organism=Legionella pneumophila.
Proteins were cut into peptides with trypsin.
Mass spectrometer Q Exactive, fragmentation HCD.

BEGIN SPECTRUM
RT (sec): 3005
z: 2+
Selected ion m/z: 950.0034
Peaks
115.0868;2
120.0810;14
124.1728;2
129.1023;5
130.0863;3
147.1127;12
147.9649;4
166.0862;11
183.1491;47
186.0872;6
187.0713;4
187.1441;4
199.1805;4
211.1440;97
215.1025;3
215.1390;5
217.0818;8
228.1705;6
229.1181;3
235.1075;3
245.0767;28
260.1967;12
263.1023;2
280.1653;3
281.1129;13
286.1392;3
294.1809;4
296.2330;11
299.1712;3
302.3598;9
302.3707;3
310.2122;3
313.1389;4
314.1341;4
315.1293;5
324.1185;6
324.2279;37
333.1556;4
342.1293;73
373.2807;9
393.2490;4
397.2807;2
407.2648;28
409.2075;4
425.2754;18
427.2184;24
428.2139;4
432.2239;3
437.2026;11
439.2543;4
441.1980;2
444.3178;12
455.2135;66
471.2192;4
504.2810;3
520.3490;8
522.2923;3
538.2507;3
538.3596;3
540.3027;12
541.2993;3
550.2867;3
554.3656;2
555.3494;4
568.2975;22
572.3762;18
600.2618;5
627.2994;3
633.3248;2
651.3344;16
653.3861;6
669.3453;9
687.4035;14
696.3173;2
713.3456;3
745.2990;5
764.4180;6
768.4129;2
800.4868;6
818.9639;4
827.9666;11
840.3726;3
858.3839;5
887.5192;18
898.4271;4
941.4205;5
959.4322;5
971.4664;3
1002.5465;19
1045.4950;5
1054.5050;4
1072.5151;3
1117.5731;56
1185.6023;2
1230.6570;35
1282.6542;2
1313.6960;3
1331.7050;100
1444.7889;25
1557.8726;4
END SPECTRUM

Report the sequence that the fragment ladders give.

Precursor m/z 950.0034 at 2+ works out to 1897.992 Da neutral mass.

In the y series, reading runs from the C-terminus and begins at water plus a proton (19.018):
y1 147.1127: +128.0949 = K
y2 260.1967: +113.0840 = L/I
y3 373.2807: +113.0840 = L/I
y4 444.3178: +71.0371 = A
y5 572.3762: +128.0584 = Q
y6 687.4035: +115.0273 = D
y7 800.4868: +113.0833 = L/I
y8 887.5192: +87.0324 = S
y9 1002.5465: +115.0273 = D
y10 1117.5731: +115.0266 = D
y11 1230.6570: +113.0839 = L/I
y12 1331.7050: +101.0480 = T
y13 1444.7889: +113.0839 = L/I
y14 1557.8726: +113.0837 = L/I
Intact peptide (MH+) less the final y ion: 341.13 = an unresolved gap

Start at 1.007 (a proton) and follow the b series from the N-terminus:
b2 245.0767: +244.0694 = possibly D + E, or M(+15.99) + P
b3 342.1293: +97.0526 = P
b4 455.2135: +113.0842 = L/I
b5 568.2975: +113.0840 = L/I
b6 669.3453: +101.0478 = T

What the steps support is {244.0694}PLLTLDDSLDQALLK; they leave the rest open. Each L may be isoleucine.

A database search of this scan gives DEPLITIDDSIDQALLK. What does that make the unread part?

The gap of 244.0694 is DE, calculated 244.070.
Whole peptide: calculated 1897.988 Da, measured 1897.992.

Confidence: 99%
Explained peaks:
129.1023	y1-H2O
130.0863	y1-NH3
147.1127	y1
183.1491	internal PL-CO
187.1441	internal IT-CO
211.1440	internal PL
215.1390	internal IT
217.0818	a2
229.1181	internal ID
245.0767	b2
260.1967	y2
314.1341	a3
315.1293	internal DQA
324.1185	b3-H2O
324.2279	internal PLI
342.1293	b3
373.2807	y3
425.2754	internal PLIT
427.2184	a4
428.2139	internal IDQA
437.2026	b4-H2O
444.3178	y4
455.2135	b4
538.3596	internal PLITI
540.3027	a5
550.2867	b5-H2O
555.3494	y5-NH3
568.2975	b5
572.3762	y5
651.3344	b6-H2O
653.3861	internal PLITID
669.3453	b6
687.4035	y6
764.4180	b7-H2O
800.4868	y7
818.9639	y15-H2O(2+)
827.9666	y15(2+)
887.5192	y8
1002.5465	y9
1117.5731	y10
1230.6570	y11
1313.6960	y12-H2O
1331.7050	y12
1444.7889	y13
1557.8726	y14